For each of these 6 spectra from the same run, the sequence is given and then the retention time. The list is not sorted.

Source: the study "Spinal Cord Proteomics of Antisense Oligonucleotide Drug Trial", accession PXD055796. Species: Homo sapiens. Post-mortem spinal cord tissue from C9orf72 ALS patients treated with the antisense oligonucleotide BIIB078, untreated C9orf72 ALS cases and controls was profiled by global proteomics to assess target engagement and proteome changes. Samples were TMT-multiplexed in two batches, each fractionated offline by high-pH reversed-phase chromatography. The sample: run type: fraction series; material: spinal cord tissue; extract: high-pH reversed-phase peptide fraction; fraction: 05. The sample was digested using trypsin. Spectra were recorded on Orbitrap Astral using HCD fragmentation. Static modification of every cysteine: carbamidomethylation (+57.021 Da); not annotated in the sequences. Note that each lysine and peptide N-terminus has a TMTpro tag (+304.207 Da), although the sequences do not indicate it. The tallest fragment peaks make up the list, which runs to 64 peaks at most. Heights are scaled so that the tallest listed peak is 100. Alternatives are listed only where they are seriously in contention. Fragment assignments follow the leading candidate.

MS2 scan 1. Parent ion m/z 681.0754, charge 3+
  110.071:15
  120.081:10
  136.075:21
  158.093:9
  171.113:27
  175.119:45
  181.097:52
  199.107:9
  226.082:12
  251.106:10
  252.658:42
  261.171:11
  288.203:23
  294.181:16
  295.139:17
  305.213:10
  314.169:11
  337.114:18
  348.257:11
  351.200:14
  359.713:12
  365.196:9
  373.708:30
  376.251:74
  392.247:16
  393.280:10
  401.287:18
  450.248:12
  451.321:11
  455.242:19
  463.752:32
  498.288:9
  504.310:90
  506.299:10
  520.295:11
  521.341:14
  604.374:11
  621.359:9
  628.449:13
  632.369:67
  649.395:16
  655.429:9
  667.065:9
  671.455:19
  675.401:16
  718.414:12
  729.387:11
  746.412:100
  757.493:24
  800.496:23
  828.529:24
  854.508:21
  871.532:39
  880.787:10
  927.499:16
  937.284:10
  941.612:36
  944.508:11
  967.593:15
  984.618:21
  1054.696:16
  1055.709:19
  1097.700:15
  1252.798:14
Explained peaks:
m/z 175.119: y1
m/z 288.203: y2
m/z 401.287: y3
m/z 671.455: y5
m/z 800.496: y6
m/z 871.532: y7
m/z 984.618: y8
m/z 1097.700: y9
m/z 376.251: b1
m/z 504.310: b2
m/z 632.369: b3
m/z 746.412: b4
m/z 944.508: b6
m/z 158.093: y1-NH3
m/z 854.508: y7-NH3
m/z 967.593: y8-NH3
m/z 729.387: b4-NH3
m/z 348.257: a1
m/z 604.374: a3
m/z 718.414: a4
m/z 675.401: prec-NH3+++
m/z 171.113: int PT-CO
m/z 181.097: int PT-H2O
m/z 199.107: int PT
m/z 314.169: int LAE
m/z 305.213: whole tag
Rank 1: AQQNPTLLAELR(cit)LLR (90%)
Recorded at 13.4 min

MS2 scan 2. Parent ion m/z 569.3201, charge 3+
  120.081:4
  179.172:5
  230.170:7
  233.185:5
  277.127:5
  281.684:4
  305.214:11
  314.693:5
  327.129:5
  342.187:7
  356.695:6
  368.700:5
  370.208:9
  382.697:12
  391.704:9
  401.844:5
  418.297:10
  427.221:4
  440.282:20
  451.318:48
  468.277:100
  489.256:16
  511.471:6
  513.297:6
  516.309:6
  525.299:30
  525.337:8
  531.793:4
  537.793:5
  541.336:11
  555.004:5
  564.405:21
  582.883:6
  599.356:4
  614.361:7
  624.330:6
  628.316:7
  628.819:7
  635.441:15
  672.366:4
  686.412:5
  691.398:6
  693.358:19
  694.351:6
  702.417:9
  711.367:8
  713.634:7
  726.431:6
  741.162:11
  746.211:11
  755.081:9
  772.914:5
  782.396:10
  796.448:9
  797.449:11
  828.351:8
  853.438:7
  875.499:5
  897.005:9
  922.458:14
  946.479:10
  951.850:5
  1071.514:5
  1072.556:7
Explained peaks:
m/z 451.318: y1
m/z 564.405: y2
m/z 635.441: y3
m/z 624.330: b3
m/z 711.367: b4
m/z 782.396: b5
m/z 853.438: b6
m/z 1071.514: b8
m/z 693.358: b4-H2O
m/z 922.458: b7-H2O
m/z 120.081: immonium F
m/z 305.214: whole tag
Rank 1: FGDSAASMAIK (99%)
Recorded at 7.7 min

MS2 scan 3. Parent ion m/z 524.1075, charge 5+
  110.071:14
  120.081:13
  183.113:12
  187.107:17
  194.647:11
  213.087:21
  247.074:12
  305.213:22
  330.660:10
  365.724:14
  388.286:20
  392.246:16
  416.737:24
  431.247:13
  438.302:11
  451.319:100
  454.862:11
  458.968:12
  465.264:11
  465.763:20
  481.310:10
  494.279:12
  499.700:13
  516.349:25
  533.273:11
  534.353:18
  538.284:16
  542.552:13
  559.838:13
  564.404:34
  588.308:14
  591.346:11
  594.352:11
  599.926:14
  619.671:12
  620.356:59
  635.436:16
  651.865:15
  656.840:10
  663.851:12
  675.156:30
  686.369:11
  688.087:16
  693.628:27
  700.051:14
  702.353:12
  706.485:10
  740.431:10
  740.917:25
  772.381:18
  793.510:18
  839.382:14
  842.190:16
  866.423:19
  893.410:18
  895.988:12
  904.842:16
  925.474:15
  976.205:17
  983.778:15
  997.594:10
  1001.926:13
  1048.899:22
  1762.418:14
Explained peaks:
m/z 451.319: y1
m/z 564.404: y2
m/z 635.436: y3
m/z 793.510: y5
m/z 559.838: y8++
m/z 392.246: b1
m/z 620.356: b3
m/z 866.423: b5
m/z 740.917: b8-H2O++
m/z 305.213: whole tag
Rank 1: SVEMDVTKPDLSAALK (99%)
Recorded at 10.2 min

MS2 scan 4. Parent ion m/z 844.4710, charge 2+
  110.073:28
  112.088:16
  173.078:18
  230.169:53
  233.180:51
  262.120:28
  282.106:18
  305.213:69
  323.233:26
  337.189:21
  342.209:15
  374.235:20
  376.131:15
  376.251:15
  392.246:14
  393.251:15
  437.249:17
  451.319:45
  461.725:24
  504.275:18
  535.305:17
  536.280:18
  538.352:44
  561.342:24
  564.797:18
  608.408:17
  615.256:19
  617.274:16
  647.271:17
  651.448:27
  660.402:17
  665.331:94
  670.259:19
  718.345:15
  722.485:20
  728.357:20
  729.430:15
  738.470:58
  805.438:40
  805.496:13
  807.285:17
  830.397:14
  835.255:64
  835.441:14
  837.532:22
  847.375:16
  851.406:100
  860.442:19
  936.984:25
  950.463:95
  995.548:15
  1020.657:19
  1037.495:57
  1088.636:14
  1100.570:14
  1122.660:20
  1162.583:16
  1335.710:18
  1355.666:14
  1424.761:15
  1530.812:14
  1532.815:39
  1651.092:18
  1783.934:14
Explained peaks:
m/z 451.319: y1
m/z 538.352: y2
m/z 651.448: y3
m/z 738.470: y4
m/z 837.532: y5
m/z 536.280: b2
m/z 665.331: b3
m/z 851.406: b4
m/z 950.463: b5
m/z 1037.495: b6
m/z 437.249: a1
m/z 305.213: whole tag
Rank 1: CAEWVSLSK (98%)
Recorded at 7.8 min

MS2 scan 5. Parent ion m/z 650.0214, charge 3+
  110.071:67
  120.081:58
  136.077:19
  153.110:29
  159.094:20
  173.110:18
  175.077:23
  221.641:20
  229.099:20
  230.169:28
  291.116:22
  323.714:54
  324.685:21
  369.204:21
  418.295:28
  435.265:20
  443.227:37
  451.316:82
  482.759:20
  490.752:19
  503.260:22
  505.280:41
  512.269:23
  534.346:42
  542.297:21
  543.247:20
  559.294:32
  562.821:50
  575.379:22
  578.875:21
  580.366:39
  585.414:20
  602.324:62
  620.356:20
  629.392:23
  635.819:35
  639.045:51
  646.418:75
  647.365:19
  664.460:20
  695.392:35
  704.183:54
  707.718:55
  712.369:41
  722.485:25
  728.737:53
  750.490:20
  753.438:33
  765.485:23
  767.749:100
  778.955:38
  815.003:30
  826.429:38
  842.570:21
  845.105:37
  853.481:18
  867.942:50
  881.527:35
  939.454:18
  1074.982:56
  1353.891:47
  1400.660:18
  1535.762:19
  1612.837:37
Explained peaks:
m/z 451.316: y1
m/z 580.366: y2
m/z 695.392: y3
m/z 826.429: y4
m/z 418.295: b1
m/z 575.379: b2
m/z 646.418: b3
m/z 323.714: b3++
m/z 629.392: b3-NH3
m/z 120.081: immonium F
Rank 1: IR(cit)AFPMTMDEK (90%)
Recorded at 10.2 min

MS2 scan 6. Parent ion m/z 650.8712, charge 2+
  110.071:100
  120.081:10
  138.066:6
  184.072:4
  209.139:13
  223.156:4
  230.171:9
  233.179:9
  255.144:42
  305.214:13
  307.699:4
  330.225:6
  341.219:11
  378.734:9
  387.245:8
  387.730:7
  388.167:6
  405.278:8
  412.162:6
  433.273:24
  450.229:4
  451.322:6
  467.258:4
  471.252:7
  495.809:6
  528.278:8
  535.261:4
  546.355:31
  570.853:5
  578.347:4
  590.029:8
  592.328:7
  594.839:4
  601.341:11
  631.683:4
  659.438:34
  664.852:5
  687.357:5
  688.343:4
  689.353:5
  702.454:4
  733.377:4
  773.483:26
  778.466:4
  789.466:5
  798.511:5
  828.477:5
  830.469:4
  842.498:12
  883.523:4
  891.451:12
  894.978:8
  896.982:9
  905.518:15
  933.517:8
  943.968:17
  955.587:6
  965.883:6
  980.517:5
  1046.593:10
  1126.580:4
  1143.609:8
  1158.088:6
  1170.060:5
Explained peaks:
m/z 255.144: y2
m/z 433.273: b1
m/z 546.355: b2
m/z 659.438: b3
m/z 773.483: b4
m/z 933.517: b5
m/z 1046.593: b6
m/z 592.328: b7++
m/z 405.278: a1
m/z 905.518: a5
m/z 341.219: int LLN
m/z 110.071: immonium H
m/z 305.214: whole tag
Rank 1: QLLNCLHV (99%)
Recorded at 8.9 min